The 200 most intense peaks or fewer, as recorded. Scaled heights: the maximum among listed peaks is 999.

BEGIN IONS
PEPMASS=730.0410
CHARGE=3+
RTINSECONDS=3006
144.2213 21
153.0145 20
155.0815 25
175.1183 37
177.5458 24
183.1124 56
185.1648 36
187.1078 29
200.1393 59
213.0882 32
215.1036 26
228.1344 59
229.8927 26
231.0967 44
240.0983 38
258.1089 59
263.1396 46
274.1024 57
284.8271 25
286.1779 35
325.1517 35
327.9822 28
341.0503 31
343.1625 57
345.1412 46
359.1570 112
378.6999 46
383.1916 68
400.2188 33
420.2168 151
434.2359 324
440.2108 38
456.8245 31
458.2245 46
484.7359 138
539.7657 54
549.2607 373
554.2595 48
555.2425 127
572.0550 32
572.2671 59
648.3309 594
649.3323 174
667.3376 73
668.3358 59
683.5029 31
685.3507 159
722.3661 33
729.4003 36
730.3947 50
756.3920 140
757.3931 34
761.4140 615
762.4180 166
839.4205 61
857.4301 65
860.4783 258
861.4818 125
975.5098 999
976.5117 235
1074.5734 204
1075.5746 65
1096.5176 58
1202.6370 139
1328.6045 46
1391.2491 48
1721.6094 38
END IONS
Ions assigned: 175.1183 [y1 +R]; 434.2359 [y4 +STA]; 549.2607 [y5 +N(deam)]; 648.3309 [y6 +V]; 761.4140 [y7 +I]; 860.4783 [y8 +V]; 975.5098 [y9 +D]; 1074.5734 [y10 +V]; 1202.6370 [y11 +Q]; 228.1344 [b2 +QV]; 400.2188 [b4 +AT]; 572.2671 [b6 +GD]; 685.3507 [b7 +I]; 756.3920 [b8 +A]; 857.4301 [b9 +T]; 383.1916 [b4-NH3]; 440.2108 [b5-NH3]; 554.2595 [b6-H2O]; 555.2425 [b6-NH3]; 667.3376 [b7-H2O]; 839.4205 [b9-H2O]; 1096.5176 [b11-H2O]; 200.1393 [a2]; 187.1078 [internal VD-CO]; 213.0882 [internal TE-H2O]; 215.1036 [internal VD]; 231.0967 [internal TE]; 240.0983 [internal EQ-H2O]; 258.1089 [internal EQ]; 274.1024 [internal TGD]; 286.1779 [internal IAT]; 343.1625 [internal QVD]; 345.1412 [internal ATGD]; 359.1570 [internal TEQ]; 458.2245 [internal TEQV]; 649.3323 [y6 iso1]; 668.3358 [b7-H2O iso1]; 757.3931 [b8 iso1]; 762.4180 [y7 iso1]; 861.4818 [y8 iso1]; 976.5117 [y9 iso1]; 1075.5746 [y10 iso1]
Sequences that fit:
  QVATGDIATEQVDVIVN(deam)STAR: confident, 99%
Calculated monoisotopic mass: 2187.1019 Da
Matched intensity: 85%
Protein match: Protein mono-ADP-ribosyltransferase PARP15 (PARP15, Q460N3)
Residues: 307-327
Stretches of unproven order: Q1-V2, A3-T4, G5-D6, S18-A20

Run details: The origin of the sample is Homo sapiens. The fragments were produced by HCD.